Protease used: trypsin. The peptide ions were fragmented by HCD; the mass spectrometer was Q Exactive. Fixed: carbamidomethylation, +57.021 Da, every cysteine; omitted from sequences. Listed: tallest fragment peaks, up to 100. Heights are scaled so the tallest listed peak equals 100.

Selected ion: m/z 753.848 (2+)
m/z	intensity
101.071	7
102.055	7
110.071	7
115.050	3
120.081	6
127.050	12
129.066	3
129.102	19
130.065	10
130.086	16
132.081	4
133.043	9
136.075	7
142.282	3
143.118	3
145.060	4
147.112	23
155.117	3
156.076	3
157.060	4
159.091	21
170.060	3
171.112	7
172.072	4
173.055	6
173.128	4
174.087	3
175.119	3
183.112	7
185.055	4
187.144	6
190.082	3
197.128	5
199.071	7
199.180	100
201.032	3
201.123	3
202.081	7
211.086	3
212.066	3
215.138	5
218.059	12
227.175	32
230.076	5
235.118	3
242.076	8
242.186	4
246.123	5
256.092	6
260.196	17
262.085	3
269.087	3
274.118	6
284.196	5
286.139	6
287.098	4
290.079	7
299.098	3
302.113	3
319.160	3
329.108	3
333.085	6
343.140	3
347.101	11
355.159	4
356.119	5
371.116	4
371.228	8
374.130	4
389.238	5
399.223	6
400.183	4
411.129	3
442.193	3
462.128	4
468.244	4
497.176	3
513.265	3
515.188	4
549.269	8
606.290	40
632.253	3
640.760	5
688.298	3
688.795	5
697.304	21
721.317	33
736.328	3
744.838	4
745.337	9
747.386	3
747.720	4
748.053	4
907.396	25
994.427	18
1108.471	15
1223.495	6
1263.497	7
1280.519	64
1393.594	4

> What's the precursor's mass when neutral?
Subtract 1.00728 from the m/z and multiply the result by 2: 1505.681 Da.

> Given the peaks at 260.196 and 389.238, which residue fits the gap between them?
The residue matching the gap of 129.042 is glutamate (E), residue mass 129.043.

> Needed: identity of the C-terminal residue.
Lysine (K).

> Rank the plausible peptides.
* ILGDNSWDGCELK (prob. 99%)

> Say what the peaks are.
y1 (147.11), y2 (260.20), y3 (389.24), y4 (549.27), y5 (606.29), y6 (721.32), y7 (907.40), y8 (994.43), y9 (1108.47), y10 (1223.50), y11 (1280.52), y11++ (640.76), y12 (1393.59), y12++ (697.30), b2 (227.18), b3 (284.20), b4 (399.22), b5 (513.27), y1-H2O (129.10), y1-NH3 (130.09), y2-H2O (242.19), y3-H2O (371.23), y11-NH3 (1263.50), y11-NH3++ (632.25), y12-H2O++ (688.30), y12-NH3++ (688.80), a2 (199.18), prec-H2O++ (744.84), prec-NH3++ (745.34), internal-LG-CO (143.12), internal-GD-CO (145.06), internal-LG (171.11), internal-GD (173.06), internal-NS-CO (174.09), internal-NS (202.08), internal-GC (218.06), internal-DN (230.08), internal-SW-CO (246.12), internal-CE-CO (262.09), internal-SW (274.12), internal-LGD (286.14), internal-GDN (287.10), internal-CE (290.08), internal-WD (302.11), internal-DGC (333.09), internal-GCE (347.10), internal-GDNS (374.13), internal-LGDN (400.18), internal-DGCE (462.13), imm(E) (102.06), imm(C(cam)) (133.04), imm(W) (159.09)

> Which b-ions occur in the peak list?
b2, b3, b4 and b5.

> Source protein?
Ubiquitin carboxyl-terminal hydrolase (bma-usp-14, A0A1U7F451), residues 49 to 61 (other genes whose proteins hold it: 1).

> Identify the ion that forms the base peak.
m/z 199.180 is labelled a2, which refers to the first 2 residues (IL), charge 1+, minus CO.

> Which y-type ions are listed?
y1, y2, y3, y4, y5, y6, y7, y8, y9, y10, y11 and y12.